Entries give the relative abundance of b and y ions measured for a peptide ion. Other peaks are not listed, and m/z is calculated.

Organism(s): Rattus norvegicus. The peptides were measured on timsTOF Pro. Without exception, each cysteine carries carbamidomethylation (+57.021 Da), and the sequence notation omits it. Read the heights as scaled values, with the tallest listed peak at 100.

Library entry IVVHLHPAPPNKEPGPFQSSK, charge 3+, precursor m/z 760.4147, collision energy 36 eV
312.228/48 "b3"
424.219/49 "y8^2"
434.264/60 "b8^2"
449.287/58 "b4"
562.371/19 "b5"
652.385/50 "b12^2"
699.430/29 "b6"
706.862/100 "y13^2"
716.907/93 "b13^2"
750.378/39 "y7"
847.431/49 "y8"
867.520/36 "b8"
976.473/9 "y9"
1315.664/30 "y12"

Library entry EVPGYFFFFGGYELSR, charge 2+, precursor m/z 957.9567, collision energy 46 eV
375.235/68 "y3"
504.278/69 "y4"
546.256/52 "b5"
724.362/9 "y6"
781.384/61 "y7"
840.393/100 "b7"
928.452/57 "y8"
1075.521/43 "y9"
1222.589/19 "y10"
1369.658/27 "y11"

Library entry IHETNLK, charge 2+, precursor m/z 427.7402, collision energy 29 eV
251.150/28 "b2"
260.197/22 "y2"
374.240/33 "y3"
380.193/24 "b3"
475.287/58 "y4"
481.241/13 "b4"
595.283/76 "b5"
604.330/100 "y5"
708.367/13 "b6"
741.389/46 "y6"

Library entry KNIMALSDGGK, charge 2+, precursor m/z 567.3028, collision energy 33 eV
243.145/47 "b2"
261.156/46 "y3"
356.229/19 "b3"
376.183/30 "y4"
463.215/100 "y5"
487.270/24 "b4"
558.307/36 "b5"
576.299/42 "y6"
647.336/69 "y7"
778.376/47 "y8"
873.450/20 "b8"
891.460/45 "y9"
930.471/30 "b9"
987.493/26 "b10"
1005.503/24 "y10"

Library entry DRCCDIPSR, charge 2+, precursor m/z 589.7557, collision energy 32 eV
272.135/6 "b2"
359.204/19 "y3"
432.166/18 "b3"
472.288/100 "y4"
587.315/15 "y5"
592.197/20 "b4"
707.224/75 "b5"
747.345/16 "y6"
820.308/21 "b6"
907.376/27 "y7"
917.360/13 "b7"
1004.392/30 "b8"

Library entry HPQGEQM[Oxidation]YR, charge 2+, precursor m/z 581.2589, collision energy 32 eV
235.119/49 "b2"
549.242/93 "b5"
613.276/100 "y4"
799.340/40 "y6"
927.399/35 "y7"
987.399/53 "b8"
1024.452/41 "y8"

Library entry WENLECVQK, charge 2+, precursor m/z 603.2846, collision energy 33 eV
275.171/48 "y2"
316.129/94 "b2"
430.172/52 "b3"
534.270/89 "y4"
543.256/48 "b4"
663.313/70 "y5"
672.299/62 "b5"
776.397/82 "y6"
832.329/54 "b6"
890.440/85 "y7"
1019.483/100 "y8"
1059.456/83 "b8"